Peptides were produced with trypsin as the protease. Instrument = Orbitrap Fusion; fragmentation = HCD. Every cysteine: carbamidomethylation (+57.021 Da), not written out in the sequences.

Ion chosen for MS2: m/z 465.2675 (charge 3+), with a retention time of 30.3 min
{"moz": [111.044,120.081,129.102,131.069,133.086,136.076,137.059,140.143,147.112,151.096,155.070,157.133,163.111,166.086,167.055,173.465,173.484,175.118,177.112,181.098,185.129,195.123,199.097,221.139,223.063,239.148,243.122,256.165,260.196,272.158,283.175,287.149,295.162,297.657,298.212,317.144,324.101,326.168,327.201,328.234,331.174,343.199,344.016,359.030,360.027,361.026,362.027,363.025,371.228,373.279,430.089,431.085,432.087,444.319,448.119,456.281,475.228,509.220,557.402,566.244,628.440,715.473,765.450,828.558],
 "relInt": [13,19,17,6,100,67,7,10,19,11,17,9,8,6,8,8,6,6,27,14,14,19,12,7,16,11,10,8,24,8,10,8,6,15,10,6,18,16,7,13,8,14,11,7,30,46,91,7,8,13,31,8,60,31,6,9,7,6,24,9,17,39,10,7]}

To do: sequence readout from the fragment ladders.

For precursor m/z 465.2675 and charge 3+: neutral mass 1392.781 Da.

The y series goes from the C-terminus, and its starting value is water plus a proton (19.018):
y1 147.112: +128.094 = K
y2 260.196: +113.084 = L/I
y3 373.279: +113.083 = L/I
y4 444.319: +71.040 = A
y5 557.402: +113.083 = L/I
y6 628.440: +71.038 = A
y7 715.473: +87.033 = S
y8 828.558: +113.085 = L/I
End of the y ladder to MH+: 565.23 = an open gap

The b series is read from the N-terminus and starts from a proton (1.007):
b2 324.101: +323.094 = a gap that could be C(+57.02) + Y
b? 566.244: +242.143 = a gap that could be E + L/I, or K + N

What the steps support is [gap 323.094][gap 242.143]LSALALLK; they leave the rest open. L is written for L/I.

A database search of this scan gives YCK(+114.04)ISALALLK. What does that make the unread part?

323.094: YC(+57.02), 323.094 by calculation
242.143: K(+114.04), 242.138 by calculation
Peptide mass: 1392.780 Da (calculated).

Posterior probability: 99%
Assignments:
  129.102 y1-H2O
  136.076 Imm-Y
  147.112 y1
  256.165 int(ALA)
  260.196 y2
  272.158 int(ISA)
  298.212 int(LAL)
  324.101 b2
  343.199 int(SALA)
  373.279 y3
  444.319 y4
  557.402 y5
  566.244 b3
  628.440 y6
  715.473 y7
  828.558 y8